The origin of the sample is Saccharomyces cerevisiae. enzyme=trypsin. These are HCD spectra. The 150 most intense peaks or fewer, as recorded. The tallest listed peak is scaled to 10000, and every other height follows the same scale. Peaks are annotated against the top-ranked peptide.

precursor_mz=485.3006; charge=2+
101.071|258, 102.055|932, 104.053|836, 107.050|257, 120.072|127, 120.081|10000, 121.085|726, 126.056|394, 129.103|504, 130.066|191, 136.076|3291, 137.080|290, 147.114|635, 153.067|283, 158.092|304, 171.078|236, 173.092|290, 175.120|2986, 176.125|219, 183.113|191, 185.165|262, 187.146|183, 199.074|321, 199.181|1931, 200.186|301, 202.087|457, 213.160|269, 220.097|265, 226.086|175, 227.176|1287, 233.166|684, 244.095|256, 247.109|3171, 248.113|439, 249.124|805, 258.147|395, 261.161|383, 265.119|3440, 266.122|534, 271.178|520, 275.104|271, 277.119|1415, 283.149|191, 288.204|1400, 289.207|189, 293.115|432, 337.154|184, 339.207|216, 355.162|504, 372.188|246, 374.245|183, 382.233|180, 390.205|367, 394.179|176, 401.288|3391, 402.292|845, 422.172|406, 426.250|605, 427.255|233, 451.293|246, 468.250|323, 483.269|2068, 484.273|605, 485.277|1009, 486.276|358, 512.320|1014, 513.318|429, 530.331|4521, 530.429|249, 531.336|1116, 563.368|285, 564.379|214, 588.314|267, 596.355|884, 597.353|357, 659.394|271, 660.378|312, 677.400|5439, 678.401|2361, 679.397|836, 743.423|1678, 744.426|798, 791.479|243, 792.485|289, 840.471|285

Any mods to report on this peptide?
No modifications to list.

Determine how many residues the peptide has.
It contains 9 residues.

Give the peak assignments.
120.081	imm(F)
121.085	imm(F) 13C
158.092	y1-NH3
175.120	y1
176.125	y1 13C
199.181	a2
200.186	a2 13C
227.176	b2
374.245	b3
426.250	y4
427.255	y4 13C
483.269	y5
484.273	y5 13C
596.355	y6
743.423	y7
744.426	y7 13C

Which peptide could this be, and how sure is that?
ILFIGPPGR (confidence 0.99)

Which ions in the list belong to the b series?
b2 and b3.

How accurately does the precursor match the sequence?
The calculated m/z equals 485.2976; accordingly, the error equals +6.1 ppm.

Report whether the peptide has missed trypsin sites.
None present.

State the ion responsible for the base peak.
m/z 120.081: imm(F), the immonium ion of phenylalanine.